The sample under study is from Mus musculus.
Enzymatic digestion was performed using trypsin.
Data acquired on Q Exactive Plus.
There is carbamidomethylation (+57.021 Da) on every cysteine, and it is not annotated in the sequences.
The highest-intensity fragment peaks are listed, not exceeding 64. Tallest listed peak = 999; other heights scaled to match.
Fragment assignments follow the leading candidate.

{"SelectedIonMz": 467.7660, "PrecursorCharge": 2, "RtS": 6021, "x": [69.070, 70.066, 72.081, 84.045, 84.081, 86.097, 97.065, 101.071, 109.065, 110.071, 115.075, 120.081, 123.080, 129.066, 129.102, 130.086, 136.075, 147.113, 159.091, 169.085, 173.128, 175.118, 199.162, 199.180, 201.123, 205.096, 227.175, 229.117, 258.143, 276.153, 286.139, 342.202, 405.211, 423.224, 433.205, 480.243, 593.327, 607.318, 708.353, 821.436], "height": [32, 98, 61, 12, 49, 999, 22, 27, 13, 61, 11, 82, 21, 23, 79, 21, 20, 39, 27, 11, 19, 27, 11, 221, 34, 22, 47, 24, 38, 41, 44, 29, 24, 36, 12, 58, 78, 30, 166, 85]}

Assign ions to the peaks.
147.113 y1 +K, 276.153 y2 +E, 423.224 y3 +F, 480.243 y4 +G, 593.327 y5 +L, 708.353 y6 +D, 821.436 y7 +L, 227.175 b2 +IL, 342.202 b3 +D, 129.102 y1-H2O, 130.086 y1-NH3, 258.143 y2-H2O, 405.211 y3-H2O, 199.180 a2, 201.123 int LD-CO, 205.096 int GF, 229.117 int LD, 286.139 int DLG, 433.205 int DLGF, 84.045 imm. E-H2O, 84.081 imm. K-NH3, 86.097 imm. L/I, 120.081 imm. F

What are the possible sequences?
ILDLGFEK (0.99)

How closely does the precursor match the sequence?
theoretical_mz=467.7658; error=+0.3 ppm.